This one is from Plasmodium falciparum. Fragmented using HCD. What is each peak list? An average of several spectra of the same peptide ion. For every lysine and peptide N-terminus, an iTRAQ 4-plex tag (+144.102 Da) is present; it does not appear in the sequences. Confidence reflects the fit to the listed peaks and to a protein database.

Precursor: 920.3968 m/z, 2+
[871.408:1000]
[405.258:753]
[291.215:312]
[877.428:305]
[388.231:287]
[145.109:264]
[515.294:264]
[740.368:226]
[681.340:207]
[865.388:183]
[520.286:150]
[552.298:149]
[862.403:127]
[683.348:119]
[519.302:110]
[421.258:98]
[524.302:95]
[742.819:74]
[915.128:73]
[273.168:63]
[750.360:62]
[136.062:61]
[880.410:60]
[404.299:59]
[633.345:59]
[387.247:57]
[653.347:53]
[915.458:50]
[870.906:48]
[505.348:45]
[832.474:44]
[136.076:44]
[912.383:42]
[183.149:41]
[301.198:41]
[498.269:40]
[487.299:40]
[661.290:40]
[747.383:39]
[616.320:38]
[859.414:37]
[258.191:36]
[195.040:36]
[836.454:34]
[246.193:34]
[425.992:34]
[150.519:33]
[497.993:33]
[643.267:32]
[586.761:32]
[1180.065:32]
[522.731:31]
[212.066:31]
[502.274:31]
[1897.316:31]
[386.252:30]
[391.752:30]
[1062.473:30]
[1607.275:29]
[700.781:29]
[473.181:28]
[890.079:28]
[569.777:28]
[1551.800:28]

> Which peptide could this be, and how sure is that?
IYMES[Phospho]DHGYDNK
How sure: 99%
Runners-up: none

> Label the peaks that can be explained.
136.08 = Y immonium | 145.11 = whole tag | 258.19 = b_1+ | 291.22 = y_1+ | 387.25 = y_2-H2O+ | 388.23 = y_2-NH3+ | 405.26 = y_2+ | 421.26 = b_2+ | 473.18 = DHGY internal | 502.27 = y_3-H2O+ | 520.29 = y_3+ | 524.30 = a_3+ | 552.30 = b_3+ | 653.35 = a_4+ | 661.29 = y_10-H3PO4++ | 681.34 = b_4+ | 683.35 = y_4+ | 740.37 = y_5+ | 742.82 = y_11-H3PO4++ | 750.36 = b_5-H3PO4+ | 859.41 = y_6-H2O+ | 865.39 = b_6-H3PO4+ | 871.41 = precursor-H3PO4++ | 877.43 = y_6+

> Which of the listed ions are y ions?
y1, y2, y3, y4, y5 and y6.

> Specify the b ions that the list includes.
b1, b2, b3 and b4.

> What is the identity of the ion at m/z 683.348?
That's y_4+ at m/z 683.348, in other words the last 4 residues (YDNK), charge 1+.